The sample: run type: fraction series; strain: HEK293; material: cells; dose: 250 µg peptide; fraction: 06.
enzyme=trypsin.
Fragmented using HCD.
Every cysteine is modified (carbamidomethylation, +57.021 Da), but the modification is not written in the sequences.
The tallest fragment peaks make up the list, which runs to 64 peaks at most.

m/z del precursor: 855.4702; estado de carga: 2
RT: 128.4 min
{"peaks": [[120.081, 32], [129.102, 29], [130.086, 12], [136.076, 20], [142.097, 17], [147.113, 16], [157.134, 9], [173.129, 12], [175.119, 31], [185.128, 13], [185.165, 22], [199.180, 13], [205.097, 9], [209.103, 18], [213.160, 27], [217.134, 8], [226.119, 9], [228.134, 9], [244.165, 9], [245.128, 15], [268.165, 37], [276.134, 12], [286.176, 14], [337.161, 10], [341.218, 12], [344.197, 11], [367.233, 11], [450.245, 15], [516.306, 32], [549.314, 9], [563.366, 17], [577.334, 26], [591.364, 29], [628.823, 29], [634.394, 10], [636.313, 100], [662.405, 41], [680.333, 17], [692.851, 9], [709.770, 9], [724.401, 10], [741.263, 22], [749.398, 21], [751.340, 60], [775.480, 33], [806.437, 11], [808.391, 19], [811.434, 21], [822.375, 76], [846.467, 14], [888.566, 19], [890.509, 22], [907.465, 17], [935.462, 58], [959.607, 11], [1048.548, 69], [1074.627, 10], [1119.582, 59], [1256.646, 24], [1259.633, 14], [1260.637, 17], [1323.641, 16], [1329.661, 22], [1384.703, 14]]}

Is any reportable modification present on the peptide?
Yes - deamidation on N11.

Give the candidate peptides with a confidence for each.
1. VLLGAHALLAN[Deamidated]GSVMSR [firm, 99%]

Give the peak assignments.
175.119 -> y1; 636.313 -> y6; 751.340 -> y7; 822.375 -> y8; 935.462 -> y9; 1048.548 -> y10; 1119.582 -> y11; 1256.646 -> y12; 628.823 -> y12++; 1384.703 -> y14; 692.851 -> y14++; 749.398 -> y15++; 213.160 -> b2; 591.364 -> b6; 662.405 -> b7; 775.480 -> b8; 888.566 -> b9; 959.607 -> b10; 1074.627 -> b11; 245.128 -> y2-NH3; 185.165 -> a2; 563.366 -> a6; 846.467 -> precursor-H2O++; 157.134 -> AL-CO internal; 185.128 -> AL internal; 209.103 -> AH internal; 337.161 -> GAHA internal

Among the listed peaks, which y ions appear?
y1, y6, y7, y8, y9, y10, y11, y12, y14 and y15.

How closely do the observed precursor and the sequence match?
Calculation gives m/z 855.4720, hence an error of -2.1 ppm.

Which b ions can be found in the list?
b2, b6, b7, b8, b9, b10 and b11.

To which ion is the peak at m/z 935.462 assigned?
That's y9 at m/z 935.462, in other words the last 9 residues (LANGSVMSR), charge 1+.